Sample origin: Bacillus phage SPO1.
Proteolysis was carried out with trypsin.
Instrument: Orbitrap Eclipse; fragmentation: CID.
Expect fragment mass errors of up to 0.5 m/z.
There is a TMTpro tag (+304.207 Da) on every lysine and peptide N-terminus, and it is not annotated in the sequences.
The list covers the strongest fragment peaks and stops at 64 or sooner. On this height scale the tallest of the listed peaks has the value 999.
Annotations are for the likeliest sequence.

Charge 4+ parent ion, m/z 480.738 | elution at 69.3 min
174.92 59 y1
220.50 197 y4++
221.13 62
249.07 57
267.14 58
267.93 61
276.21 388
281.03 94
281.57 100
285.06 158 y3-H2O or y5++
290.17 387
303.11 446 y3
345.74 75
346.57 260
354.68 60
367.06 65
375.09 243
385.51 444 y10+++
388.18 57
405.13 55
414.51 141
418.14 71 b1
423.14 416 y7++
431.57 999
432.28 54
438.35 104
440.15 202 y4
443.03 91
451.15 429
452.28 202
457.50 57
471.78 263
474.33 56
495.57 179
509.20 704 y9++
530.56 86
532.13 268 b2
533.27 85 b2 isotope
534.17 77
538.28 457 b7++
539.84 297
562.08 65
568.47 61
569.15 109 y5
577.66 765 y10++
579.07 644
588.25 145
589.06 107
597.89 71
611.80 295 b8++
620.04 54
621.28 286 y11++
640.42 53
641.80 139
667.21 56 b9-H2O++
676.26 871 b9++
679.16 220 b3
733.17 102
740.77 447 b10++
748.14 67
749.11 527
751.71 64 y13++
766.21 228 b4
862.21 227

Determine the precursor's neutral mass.
(m/z − 1.00728) × 4 = 1918.923 Da.

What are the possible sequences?
  LNFSHGDFEEHGAR	high, 99%

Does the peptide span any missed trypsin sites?
None present.

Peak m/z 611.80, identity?
The ion at m/z 611.80 is b8++, corresponding to the first 8 residues (LNFSHGDF), charge 2+.